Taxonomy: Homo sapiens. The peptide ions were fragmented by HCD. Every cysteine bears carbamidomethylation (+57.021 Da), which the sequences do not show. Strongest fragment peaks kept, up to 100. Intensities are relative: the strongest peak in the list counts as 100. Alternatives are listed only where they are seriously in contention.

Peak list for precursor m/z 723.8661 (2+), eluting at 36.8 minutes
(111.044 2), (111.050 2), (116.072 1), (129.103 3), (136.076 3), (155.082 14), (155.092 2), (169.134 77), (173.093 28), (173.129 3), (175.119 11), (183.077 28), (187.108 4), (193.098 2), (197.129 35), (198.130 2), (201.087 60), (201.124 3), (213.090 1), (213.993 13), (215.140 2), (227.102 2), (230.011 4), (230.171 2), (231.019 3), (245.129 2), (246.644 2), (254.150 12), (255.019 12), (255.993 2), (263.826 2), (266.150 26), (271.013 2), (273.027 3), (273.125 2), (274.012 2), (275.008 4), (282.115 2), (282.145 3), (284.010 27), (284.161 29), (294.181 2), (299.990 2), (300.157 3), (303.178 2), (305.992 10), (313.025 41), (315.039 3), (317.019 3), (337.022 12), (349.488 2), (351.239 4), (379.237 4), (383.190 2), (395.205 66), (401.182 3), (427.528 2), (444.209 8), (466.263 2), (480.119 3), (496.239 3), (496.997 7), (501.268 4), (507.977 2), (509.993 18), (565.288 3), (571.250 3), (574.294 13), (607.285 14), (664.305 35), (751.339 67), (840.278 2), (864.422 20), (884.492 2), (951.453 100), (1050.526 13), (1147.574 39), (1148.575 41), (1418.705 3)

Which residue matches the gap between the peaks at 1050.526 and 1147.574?
The observed gap, 97.048, agrees with the residue mass of proline (P), 97.053.

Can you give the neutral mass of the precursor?
1445.718 Da; that is (m/z − 1.00728) times 2.

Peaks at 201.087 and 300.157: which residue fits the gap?
The observed gap, 99.070, agrees with the residue mass of valine (V), 99.068.

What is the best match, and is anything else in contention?
1. EAVPVSISGPDGYR | 99%

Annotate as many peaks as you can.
{"y9": 951.453, "internal-VP-28": 169.134, "y7": 751.339, "y3": 395.205, "b2": 201.087, "y11 isotope": 1148.575, "y11": 1147.574, "y6": 664.305, "internal-VP": 197.129, "internal-PVS": 284.161, "a2": 173.093, "b2-18": 183.077, "internal-PVS-18": 266.150, "y8": 864.422, "y5": 607.285, "internal-GP": 155.082, "y10": 1050.526, "y11^2": 574.294, "y1": 175.119, "internal-VS": 187.108, "b3": 300.157, "immonium Y": 136.076, "internal-SI-28": 173.129, "internal-SI": 201.124, "b3-18": 282.145, "internal-VP isotope": 198.130}

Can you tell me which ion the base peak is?
The ion y9 accounts for m/z 951.453: the last 9 residues (SISGPDGYR), charge 1+.

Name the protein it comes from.
Fc receptor-like protein 2 (FCRL2, Q96LA5), residues 380 to 393.

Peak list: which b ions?
b2 and b3.